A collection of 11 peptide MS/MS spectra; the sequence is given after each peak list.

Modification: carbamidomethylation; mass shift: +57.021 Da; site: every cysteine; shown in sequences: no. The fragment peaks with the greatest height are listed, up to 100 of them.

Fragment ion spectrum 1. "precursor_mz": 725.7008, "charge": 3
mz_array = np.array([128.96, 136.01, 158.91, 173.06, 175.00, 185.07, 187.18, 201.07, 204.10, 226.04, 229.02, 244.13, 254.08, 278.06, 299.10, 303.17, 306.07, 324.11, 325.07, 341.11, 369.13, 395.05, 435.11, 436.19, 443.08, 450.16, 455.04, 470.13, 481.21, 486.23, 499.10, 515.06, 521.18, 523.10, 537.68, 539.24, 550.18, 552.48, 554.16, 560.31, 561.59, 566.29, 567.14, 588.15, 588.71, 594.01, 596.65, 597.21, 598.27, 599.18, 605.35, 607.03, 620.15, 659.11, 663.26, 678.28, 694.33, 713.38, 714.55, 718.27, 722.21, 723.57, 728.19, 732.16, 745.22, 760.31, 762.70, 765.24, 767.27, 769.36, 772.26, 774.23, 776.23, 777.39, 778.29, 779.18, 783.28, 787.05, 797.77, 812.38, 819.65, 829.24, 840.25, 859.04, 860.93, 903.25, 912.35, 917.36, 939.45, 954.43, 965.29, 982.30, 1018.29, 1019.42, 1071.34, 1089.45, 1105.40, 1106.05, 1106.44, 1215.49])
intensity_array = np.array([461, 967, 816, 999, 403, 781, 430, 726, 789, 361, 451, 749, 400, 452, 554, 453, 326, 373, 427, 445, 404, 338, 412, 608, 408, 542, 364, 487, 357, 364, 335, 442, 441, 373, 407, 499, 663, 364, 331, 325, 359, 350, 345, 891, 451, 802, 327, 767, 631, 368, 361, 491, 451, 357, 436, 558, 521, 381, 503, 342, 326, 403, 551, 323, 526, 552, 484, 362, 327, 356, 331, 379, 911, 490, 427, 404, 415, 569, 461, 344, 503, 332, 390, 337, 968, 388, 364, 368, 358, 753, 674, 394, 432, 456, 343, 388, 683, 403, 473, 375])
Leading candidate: IANYPGVAGNISGNALLDEMR - 0.99
Cleavages seen: 9 of 20 | Stretches of unproven order: I1-A2, Y4-I11, S12-A15
Fragment matches: 136.01: immonium Y, 175.00: y1, 185.07: b2, 299.10: b3, 306.07: y2, 435.11: y3, 550.18: y4, 663.26: y5, 776.23: y6, 777.39: y6 M+1, 1105.40: y10

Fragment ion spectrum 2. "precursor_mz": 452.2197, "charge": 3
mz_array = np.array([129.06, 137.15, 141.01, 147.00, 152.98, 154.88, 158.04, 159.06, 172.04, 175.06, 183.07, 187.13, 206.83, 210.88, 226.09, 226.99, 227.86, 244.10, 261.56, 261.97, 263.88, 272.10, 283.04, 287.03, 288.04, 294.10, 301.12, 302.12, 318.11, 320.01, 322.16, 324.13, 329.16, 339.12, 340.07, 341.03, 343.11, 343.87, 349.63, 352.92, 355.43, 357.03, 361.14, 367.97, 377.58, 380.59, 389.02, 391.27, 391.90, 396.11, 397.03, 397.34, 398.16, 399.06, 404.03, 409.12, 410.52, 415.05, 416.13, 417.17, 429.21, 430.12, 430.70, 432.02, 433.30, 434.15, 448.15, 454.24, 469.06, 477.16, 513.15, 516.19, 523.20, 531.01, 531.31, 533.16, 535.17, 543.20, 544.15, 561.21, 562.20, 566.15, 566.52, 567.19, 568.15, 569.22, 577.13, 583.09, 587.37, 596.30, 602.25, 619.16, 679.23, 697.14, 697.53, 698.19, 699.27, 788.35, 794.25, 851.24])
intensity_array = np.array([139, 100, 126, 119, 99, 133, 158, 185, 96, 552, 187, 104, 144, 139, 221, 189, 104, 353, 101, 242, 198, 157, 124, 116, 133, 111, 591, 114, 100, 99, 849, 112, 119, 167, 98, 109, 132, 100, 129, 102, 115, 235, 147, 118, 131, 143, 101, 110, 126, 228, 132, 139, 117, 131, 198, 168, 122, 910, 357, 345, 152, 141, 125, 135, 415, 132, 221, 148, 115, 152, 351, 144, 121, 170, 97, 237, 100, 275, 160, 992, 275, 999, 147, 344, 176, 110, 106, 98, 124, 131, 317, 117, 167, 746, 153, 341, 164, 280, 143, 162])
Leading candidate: KDIFGPMDEFR - 0.99
Cleavages seen: 8 of 10 | Stretches of unproven order: K1-D2, D8-E9
Fragment matches: 175.06: y1, 244.10: b2, 322.16: y2, 329.16: a3, 357.03: b3, 561.21: b5, 562.20: b5 M+1, 566.15: y4, 697.14: y5, 794.25: y6, 851.24: y7

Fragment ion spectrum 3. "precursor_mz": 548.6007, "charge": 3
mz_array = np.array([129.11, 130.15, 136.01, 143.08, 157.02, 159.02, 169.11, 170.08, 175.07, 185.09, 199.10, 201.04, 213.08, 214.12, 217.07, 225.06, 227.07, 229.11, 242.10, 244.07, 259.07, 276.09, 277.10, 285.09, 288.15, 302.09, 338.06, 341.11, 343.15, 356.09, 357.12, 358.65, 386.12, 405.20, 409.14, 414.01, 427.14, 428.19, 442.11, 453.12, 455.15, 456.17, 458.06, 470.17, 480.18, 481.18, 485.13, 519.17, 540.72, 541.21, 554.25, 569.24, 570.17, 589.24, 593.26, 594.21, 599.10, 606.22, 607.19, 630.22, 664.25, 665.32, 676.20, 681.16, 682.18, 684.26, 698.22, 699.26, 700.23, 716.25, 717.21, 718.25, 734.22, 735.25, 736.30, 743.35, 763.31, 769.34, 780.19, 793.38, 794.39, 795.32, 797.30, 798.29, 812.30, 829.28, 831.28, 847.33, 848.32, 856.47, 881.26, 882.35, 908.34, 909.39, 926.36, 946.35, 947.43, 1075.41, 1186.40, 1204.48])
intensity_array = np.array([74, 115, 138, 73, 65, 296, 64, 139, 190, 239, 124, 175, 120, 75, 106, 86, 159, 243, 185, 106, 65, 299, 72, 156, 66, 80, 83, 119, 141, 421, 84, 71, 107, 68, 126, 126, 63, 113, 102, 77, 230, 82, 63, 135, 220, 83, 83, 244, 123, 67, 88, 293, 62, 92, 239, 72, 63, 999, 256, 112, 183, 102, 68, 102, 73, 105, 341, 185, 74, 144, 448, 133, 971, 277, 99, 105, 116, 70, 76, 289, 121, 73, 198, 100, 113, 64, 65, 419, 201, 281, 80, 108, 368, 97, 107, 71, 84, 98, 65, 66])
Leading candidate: VENPEEVLQSNETR - 0.99
Cleavages seen: 12 of 13 | Stretches of unproven order: V1-E2
Fragment matches: 157.02: y1-18, 175.07: y1, 201.04: a2, 229.11: b2, 259.07: y2-17, 276.09: y2, 343.15: b3, 405.20: y3, 519.17: y4, 541.21: a5, 554.25: b10-18^2+, 569.24: b5, 570.17: b5 M+1, 589.24: y5-17, 606.22: y5, 607.19: y5 M+1, 681.16: b6-17, 698.22: b6, 699.26: b6 M+1, 716.25: y6-18, 717.21: y6-17, 718.25: y6-17 M+1, 734.22: y6, 797.30: b7, 798.29: b7 M+1, 847.33: y7, 848.32: y7 M+1, 946.35: y8, 1075.41: y9, 1204.48: y10

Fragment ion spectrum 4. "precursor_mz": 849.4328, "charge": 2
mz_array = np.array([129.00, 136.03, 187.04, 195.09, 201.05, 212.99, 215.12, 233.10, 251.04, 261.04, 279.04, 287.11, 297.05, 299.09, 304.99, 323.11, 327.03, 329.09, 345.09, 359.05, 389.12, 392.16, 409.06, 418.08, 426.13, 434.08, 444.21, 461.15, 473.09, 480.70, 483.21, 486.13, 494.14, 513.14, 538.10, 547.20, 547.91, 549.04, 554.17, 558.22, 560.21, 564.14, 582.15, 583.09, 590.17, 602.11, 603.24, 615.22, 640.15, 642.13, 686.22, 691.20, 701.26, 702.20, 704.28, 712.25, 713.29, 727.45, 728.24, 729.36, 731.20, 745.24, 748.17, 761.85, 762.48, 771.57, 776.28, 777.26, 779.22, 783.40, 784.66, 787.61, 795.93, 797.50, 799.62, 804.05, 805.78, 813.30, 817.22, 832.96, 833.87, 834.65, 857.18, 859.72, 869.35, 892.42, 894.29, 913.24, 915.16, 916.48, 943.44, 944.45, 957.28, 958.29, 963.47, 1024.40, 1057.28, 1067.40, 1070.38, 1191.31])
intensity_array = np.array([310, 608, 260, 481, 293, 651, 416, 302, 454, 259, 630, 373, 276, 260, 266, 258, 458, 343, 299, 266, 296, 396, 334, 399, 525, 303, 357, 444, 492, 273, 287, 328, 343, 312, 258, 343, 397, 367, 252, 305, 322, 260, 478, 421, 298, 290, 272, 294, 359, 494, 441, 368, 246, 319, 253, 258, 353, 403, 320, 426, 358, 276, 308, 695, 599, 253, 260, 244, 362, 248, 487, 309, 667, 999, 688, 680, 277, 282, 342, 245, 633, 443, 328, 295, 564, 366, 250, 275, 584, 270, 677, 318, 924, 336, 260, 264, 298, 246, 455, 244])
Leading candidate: MFIEAYGAEAGNLALK - 0.90
Cleavages seen: 7 of 15 | Stretches of unproven order: M1-F2, E4-Y6, G7-E9, L13-K16
Fragment matches: 136.03: immonium Y, 251.04: a2, 261.04: b2-18, 279.04: b2, 392.16: b3, 444.21: y4, 558.22: y5, 615.22: y6, 686.22: y7, 943.44: y10, 944.45: y10 M+1

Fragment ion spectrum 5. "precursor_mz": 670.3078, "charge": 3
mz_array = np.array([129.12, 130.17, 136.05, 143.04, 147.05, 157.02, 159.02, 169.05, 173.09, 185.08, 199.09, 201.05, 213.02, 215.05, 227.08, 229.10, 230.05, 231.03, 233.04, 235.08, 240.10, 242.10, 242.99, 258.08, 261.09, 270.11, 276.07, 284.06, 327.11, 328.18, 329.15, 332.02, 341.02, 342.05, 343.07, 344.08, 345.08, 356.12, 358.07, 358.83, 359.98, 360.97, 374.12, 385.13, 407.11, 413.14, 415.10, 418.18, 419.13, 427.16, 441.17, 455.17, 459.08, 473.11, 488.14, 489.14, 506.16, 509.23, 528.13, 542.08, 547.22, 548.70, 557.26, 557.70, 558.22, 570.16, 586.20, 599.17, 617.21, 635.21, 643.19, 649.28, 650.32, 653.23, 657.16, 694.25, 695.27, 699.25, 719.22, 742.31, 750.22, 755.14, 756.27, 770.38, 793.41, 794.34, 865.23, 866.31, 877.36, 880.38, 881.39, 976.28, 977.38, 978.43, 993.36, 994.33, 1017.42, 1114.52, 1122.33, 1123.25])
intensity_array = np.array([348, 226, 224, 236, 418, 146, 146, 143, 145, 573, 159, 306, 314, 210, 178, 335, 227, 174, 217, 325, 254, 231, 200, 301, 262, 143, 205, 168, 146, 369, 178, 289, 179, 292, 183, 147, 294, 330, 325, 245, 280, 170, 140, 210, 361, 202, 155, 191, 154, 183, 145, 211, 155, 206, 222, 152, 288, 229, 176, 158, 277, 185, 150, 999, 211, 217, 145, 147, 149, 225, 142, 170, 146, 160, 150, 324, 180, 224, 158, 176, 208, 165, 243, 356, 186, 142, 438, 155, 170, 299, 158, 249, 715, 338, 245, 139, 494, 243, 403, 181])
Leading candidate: EMLVETAIEQDDEVMEK - 0.99
Cleavages seen: 12 of 16 | Stretches of unproven order: E1-M2, E5-I8
Fragment matches: 147.05: y1, 233.04: a2, 258.08: y2-18, 261.09: b2, 276.07: y2, 356.12: b3-18, 374.12: b3, 407.11: y3, 455.17: b4-18, 473.11: b4, 488.14: y4-18 or y8-18^2+, 506.16: y4, 617.21: y5-18, 635.21: y5, 750.22: y6, 756.27: b7-18, 865.23: y7, 866.31: y7 M+1, 993.36: y8, 994.33: y8 M+1, 1122.33: y9, 1123.25: y9 M+1

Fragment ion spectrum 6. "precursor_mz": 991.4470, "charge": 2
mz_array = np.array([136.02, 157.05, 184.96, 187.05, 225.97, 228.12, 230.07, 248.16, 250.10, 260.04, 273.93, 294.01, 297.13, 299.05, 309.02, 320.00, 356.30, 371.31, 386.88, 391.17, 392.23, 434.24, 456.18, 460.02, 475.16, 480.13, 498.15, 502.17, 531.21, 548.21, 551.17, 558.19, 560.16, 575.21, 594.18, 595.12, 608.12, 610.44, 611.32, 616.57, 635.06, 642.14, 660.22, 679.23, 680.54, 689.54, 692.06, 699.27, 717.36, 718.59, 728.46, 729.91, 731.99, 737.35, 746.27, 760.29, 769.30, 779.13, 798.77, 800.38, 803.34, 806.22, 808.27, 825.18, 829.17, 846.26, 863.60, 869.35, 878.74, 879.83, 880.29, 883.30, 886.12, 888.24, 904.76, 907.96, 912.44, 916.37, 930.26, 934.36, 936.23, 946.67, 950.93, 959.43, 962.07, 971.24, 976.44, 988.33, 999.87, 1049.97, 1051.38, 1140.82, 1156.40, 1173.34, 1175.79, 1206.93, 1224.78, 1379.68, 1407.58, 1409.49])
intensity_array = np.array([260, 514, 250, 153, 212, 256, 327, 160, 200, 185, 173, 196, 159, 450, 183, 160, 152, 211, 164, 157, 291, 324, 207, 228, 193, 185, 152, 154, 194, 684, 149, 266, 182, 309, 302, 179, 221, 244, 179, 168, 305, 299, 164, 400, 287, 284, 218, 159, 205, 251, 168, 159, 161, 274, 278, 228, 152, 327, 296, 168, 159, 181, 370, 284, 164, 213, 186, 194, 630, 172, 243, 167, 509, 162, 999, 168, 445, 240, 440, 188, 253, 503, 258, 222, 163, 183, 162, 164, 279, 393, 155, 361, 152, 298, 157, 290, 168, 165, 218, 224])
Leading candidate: ALNYLGDTYYEMGENTK - 0.99
Cleavages seen: 8 of 16 | Stretches of unproven order: A1-L2, Y4-L5, G6-Y9, G13-N15, T16-K17
Fragment matches: 136.02: immonium Y, 157.05: a2, 184.96: b2, 230.07: y2-18, 248.16: y2, 299.05: b3, 531.21: y5-17, 548.21: y5, 558.19: b5-17, 575.21: b5, 679.23: y6, 808.27: y7, 971.24: y8, 1156.40: b10-18, 1407.58: y12

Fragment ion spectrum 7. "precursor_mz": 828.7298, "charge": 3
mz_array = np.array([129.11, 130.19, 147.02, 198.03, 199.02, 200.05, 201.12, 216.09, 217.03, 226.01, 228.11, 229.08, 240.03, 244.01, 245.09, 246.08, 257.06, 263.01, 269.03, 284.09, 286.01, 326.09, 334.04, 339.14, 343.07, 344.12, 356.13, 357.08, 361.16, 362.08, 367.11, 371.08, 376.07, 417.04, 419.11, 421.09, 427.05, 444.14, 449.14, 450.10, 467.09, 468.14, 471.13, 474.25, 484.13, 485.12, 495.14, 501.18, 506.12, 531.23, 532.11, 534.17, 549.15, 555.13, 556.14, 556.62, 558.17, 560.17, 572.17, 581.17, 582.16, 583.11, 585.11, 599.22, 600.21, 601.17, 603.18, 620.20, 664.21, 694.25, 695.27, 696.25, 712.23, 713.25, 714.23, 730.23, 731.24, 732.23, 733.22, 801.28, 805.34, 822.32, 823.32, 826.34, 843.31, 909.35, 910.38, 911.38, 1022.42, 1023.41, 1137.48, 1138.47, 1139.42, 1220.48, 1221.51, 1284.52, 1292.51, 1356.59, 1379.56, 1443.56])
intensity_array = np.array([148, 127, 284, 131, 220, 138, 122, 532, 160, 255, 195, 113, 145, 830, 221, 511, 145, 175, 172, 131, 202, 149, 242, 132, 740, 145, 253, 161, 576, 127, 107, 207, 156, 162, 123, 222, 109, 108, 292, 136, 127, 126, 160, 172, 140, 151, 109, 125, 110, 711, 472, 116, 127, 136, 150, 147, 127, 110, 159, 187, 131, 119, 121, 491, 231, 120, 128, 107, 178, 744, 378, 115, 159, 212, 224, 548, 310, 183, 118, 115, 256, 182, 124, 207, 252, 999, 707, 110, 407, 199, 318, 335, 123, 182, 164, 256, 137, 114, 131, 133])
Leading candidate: NEVQQMLAQSAM[Oxidation]DLSQYGIDVK - 0.99
Cleavages seen: 17 of 21 | Stretches of unproven order: N1-E2, A8-A11
Fragment matches: 147.02: y1, 216.09: a2, 226.01: b2-18, 228.11: y2-18, 244.01: b2, 246.08: y2, 326.09: b3-17, 343.07: b3, 361.16: y3, 362.08: y3 M+1, 471.13: b4, 474.25: y4, 531.23: y5, 581.17: b5-18, 599.22: b5, 600.21: b5 M+1, 694.25: y6, 695.27: y6 M+1, 712.23: b6-18, 730.23: b6, 731.24: b6 M+1, 805.34: y7-17, 822.32: y7, 823.32: y7 M+1, 826.34: b7-17, 843.31: b7, 909.35: y8, 910.38: y8 M+1, 1022.42: y9, 1023.41: y9 M+1, 1137.48: y10, 1284.52: y11

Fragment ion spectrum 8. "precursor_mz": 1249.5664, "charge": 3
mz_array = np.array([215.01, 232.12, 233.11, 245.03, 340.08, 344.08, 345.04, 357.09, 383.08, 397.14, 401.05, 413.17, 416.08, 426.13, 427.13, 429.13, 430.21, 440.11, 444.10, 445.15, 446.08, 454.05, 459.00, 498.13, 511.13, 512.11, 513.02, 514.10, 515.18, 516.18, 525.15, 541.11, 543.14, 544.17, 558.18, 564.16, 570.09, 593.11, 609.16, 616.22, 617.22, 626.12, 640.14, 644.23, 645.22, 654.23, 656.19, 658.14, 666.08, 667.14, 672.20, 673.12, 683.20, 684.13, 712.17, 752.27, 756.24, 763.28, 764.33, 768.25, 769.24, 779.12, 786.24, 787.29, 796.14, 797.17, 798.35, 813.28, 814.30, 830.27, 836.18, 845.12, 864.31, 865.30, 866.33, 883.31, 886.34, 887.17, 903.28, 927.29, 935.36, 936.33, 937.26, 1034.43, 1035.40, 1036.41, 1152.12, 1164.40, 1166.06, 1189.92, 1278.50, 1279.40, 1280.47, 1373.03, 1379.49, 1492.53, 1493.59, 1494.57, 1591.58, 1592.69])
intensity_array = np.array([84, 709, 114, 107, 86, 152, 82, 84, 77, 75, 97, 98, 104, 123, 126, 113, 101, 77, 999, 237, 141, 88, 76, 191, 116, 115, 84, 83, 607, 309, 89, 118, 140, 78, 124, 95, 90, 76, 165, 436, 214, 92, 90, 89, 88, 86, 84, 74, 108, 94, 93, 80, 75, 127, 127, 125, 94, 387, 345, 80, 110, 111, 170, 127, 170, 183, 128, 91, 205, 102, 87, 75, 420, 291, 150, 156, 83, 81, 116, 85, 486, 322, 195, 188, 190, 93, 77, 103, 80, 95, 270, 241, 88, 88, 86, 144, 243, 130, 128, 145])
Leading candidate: EDLNGDGIINEGEQDIDGDGVVDVDEVATFTAPDGR - 0.90
Cleavages seen: 14 of 35 | Stretches of unproven order: E1-D2, L3-D6, G7-I8, N10-V21, V22-V24, D25-E26, P33-D34, G35-R36
Fragment matches: 215.01: y2-17, 232.12: y2, 245.03: b2, 340.08: b3-18, 426.13: y4-18, 427.13: y4-17, 444.10: y4, 445.15: y4 M+1, 498.13: y5-17, 511.13: b5-18, 515.18: y5, 616.22: y6, 617.22: y6 M+1, 626.12: b6-18, 644.23: b6, 683.20: b7-18, 684.13: b7-17, 763.28: y7, 786.24: a8, 814.30: b8, 864.31: y8, 865.30: y8 M+1, 927.29: b9, 935.36: y9, 936.33: y9 M+1, 1034.43: y10, 1278.50: y12, 1279.40: y12 M+1, 1492.53: y14 or b29^2+, 1591.58: y15, 1592.69: y15 M+1

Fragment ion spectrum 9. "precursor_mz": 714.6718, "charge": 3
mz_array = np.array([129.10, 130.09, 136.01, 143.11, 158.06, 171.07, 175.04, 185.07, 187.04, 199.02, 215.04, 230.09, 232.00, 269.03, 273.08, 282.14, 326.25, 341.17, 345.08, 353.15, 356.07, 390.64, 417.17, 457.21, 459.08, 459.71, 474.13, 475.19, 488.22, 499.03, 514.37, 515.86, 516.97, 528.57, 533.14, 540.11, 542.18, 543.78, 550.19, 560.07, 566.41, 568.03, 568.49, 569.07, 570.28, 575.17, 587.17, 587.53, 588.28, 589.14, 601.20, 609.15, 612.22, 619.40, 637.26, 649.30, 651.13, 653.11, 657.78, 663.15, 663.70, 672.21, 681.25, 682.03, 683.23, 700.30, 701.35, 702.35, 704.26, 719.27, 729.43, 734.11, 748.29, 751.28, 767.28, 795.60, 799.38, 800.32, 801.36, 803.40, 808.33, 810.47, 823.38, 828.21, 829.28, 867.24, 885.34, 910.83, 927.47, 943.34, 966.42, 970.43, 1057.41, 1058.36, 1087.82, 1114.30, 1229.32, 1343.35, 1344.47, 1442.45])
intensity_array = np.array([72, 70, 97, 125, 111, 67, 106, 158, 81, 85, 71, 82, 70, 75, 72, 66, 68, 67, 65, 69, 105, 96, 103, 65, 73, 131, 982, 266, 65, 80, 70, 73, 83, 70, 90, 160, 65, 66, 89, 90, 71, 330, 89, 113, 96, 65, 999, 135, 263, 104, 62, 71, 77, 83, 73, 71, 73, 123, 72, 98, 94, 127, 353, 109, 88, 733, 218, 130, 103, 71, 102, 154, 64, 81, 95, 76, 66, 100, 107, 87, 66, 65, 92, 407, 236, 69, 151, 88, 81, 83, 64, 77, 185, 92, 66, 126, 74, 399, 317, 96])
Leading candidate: [Gln->pyro-Glu]-QGFDHLFGGDGNDVLIGGQGR - 0.99
Cleavages seen: 13 of 20 | Stretches of unproven order: Q1-H5, G9-D10, N12-D13, G18-Q19
Fragment matches: 158.06: y1-17, 175.04: y1, 215.04: y2-17, 232.00: y2, 341.17: b6^2+, 417.17: y4, 457.21: y5-17, 474.13: y5, 475.19: y5 M+1, 540.11: a5, 550.19: b5-18, 568.03: b5, 587.17: y6, 657.78: y14^2+, 663.15: b6-18 or b13-18^2+, 672.21: b13^2+, 681.25: b6, 700.30: y7, 701.35: y7 M+1, 799.38: y8, 828.21: b7, 829.28: b7 M+1, 867.24: b8-18, 885.34: b8, 1057.41: b10, 1058.36: b10 M+1, 1114.30: b11, 1343.35: b13, 1344.47: b13 M+1, 1442.45: b14

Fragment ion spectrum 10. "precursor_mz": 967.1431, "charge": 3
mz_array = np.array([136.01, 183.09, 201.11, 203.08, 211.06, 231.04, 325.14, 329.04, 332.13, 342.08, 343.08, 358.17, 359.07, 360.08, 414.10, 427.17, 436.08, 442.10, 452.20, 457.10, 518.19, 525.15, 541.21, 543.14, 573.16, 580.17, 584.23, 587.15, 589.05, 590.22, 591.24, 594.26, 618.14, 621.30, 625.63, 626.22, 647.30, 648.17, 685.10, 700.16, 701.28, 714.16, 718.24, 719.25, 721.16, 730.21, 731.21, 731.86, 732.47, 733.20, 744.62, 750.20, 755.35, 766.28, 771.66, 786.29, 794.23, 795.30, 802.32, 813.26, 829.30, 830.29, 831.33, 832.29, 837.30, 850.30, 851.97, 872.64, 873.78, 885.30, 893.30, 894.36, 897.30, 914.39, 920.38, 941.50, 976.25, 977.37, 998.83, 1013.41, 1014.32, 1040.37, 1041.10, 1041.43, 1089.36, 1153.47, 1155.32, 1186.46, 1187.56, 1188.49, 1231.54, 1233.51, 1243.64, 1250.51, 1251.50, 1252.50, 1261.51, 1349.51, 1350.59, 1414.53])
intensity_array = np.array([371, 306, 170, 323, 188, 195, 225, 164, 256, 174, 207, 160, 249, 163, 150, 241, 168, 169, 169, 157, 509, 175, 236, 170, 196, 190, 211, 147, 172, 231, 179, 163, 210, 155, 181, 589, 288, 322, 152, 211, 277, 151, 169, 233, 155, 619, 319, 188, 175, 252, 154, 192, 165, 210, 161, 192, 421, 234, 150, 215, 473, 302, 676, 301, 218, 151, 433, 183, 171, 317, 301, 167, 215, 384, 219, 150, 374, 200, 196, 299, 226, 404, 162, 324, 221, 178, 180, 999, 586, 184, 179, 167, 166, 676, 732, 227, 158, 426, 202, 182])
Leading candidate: MVEETQLTVNDLIYPLFVM[Oxidation]EGEGQK - 0.99
Cleavages seen: 12 of 24 | Stretches of unproven order: M1-V2, E3-T5, T8-Y14, G21-E22, G23-K25
Fragment matches: 136.01: immonium Y, 203.08: a2, 231.04: b2, 332.13: y3, 342.08: b3-18, 518.19: y5, 590.22: b5, 647.30: y6, 700.16: b6-18, 718.24: b6, 794.23: y7, 795.30: y7 M+1, 813.26: b7-18, 831.33: b7, 832.29: b7 M+1, 893.30: y8, 894.36: y8 M+1, 914.39: b8-18, 1013.41: b9-18, 1014.32: b9-18 M+1, 1040.37: y9, 1153.47: y10, 1233.51: y11-17, 1250.51: y11

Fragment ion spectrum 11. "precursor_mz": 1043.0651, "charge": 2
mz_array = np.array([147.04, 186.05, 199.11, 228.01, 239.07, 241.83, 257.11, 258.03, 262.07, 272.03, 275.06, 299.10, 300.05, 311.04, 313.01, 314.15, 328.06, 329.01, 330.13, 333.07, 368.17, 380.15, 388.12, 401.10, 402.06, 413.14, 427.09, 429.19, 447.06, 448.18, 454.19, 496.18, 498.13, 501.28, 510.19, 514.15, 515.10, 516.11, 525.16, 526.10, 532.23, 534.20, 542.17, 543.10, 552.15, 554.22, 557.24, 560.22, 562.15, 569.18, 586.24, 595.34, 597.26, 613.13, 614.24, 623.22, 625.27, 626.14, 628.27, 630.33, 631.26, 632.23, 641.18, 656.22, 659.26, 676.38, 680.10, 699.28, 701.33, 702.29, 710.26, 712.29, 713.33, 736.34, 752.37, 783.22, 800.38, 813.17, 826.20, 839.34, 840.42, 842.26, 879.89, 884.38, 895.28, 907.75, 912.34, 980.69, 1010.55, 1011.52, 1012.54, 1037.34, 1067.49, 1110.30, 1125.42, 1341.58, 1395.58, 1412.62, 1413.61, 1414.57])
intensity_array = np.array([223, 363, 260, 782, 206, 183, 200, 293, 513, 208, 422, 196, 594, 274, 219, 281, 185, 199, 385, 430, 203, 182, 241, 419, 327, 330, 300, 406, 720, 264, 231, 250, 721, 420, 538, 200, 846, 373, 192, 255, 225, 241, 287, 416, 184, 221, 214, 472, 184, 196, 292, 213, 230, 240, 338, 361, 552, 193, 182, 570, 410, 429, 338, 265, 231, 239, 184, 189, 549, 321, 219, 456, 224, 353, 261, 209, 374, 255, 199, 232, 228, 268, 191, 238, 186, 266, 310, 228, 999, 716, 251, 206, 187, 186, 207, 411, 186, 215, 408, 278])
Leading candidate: INANFLADTDPLVAEIIQK - 0.99
Cleavages seen: 15 of 18 | Stretches of unproven order: I1-N2, T9-D10, P11-L12
Fragment matches: 147.04: y1, 228.01: b2, 257.11: y2-18, 258.03: y2-17, 275.06: y2, 299.10: b3, 388.12: y3, 413.14: b4, 501.28: y4, 532.23: a5, 542.17: b5-18, 560.22: b5, 614.24: y11^2+, 630.33: y5, 656.22: b6-17, 701.33: y6, 702.29: y6 M+1, 800.38: y7, 842.26: b8-17, 1010.55: y9, 1011.52: y9 M+1, 1341.58: y12, 1412.62: y13

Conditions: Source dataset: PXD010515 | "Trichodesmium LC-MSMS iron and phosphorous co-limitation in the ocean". The sample was prepared from Trichodesmium erythraeum IMS101. The sample: strain: IMS101. Protease: trypsin. The mass spectrometer used for acquisition was Orbitrap Fusion. Low-resolution MS/MS; allow 0.5 m/z on fragment masses.